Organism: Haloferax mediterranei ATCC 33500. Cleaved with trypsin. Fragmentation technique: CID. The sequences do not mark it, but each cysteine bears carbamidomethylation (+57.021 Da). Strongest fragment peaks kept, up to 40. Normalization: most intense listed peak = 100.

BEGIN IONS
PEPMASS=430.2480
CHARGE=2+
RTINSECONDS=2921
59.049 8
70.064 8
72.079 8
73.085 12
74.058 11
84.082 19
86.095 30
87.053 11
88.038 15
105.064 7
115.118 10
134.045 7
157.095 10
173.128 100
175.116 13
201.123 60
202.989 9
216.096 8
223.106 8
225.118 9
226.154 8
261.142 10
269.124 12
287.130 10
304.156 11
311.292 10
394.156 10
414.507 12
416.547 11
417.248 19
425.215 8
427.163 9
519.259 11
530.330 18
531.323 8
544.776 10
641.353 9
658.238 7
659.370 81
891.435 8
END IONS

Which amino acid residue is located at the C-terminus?
R = arginine.

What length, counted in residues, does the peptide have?
Residue count: 7.

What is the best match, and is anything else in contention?
SIELLER
Confidence: very strong

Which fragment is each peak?
ion	m/z
immonium L/I	86.10
a_2	173.13
y_1	175.12
b_2	201.12
y_2-NH3	287.13
y_2	304.16
y_3	417.25
y_4	530.33
y_5-H2O	641.35
y_5	659.37

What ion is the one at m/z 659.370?
That peak, m/z 659.370, is y_5: the last 5 residues (ELLER), charge 1+.

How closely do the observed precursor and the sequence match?
Theoretical m/z = 430.2478, thus error = +0.4 ppm.